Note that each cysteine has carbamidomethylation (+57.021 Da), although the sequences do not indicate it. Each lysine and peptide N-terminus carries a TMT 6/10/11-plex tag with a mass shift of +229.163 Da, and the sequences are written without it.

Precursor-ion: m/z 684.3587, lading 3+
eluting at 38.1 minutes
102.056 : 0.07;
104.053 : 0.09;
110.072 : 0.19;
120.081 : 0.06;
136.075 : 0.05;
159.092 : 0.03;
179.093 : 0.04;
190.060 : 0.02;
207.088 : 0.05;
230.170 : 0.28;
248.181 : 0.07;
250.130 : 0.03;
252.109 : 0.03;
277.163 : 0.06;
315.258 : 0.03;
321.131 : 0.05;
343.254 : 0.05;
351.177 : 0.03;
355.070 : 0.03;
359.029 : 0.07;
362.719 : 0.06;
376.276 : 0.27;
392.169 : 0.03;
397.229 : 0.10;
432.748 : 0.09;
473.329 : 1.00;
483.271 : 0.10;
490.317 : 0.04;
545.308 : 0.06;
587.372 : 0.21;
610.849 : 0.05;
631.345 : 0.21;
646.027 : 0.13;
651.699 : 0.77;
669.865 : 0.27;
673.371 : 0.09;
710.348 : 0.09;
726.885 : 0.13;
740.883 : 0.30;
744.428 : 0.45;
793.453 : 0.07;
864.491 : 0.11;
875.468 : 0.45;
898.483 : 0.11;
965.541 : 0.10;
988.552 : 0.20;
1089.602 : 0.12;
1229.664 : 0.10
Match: LCAGIMITAS(ph)HNPK
Conf.: 99%
Backbone bonds with an ion: 10 of 13
Protein match: Phosphopentomutase (PGM2, Q96G03)
Organism: Homo sapiens
Neutral mass: 2050.054 Da
Peak assignments:
mz,ion
376.276,y1
473.329,y2
587.372,y3
362.719,y4++
343.254,b1
631.345,b4
744.428,b5
875.468,b6
988.552,b7
1089.602,b8
793.453,y5-H3PO4
397.229,y5-H3PO4++
864.491,y6-H3PO4
432.748,y6-H3PO4++
965.541,y7-H3PO4
483.271,y7-H3PO4++
1229.664,b10-H3PO4
740.883,b12-H3PO4++
315.258,a1
651.699,precursor-H3PO4+++
252.109,int(HN)
104.053,immonium M
110.072,immonium H
230.170,intact tag

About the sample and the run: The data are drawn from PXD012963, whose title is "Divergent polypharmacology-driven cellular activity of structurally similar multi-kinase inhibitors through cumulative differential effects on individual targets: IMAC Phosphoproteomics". Material from Homo sapiens was analysed. Sample conditions: strain: NCI-H1155; material: cells; health: lung cancer cell line; dose: 1 µM; time: 3 h; extract: IMAC phosphopeptide enrichment; tmt channels: DMSO vehicle, foretinib, cabozantinib (duplicates each). Digestion protease: trypsin. For these measurements the instrument was Q Exactive.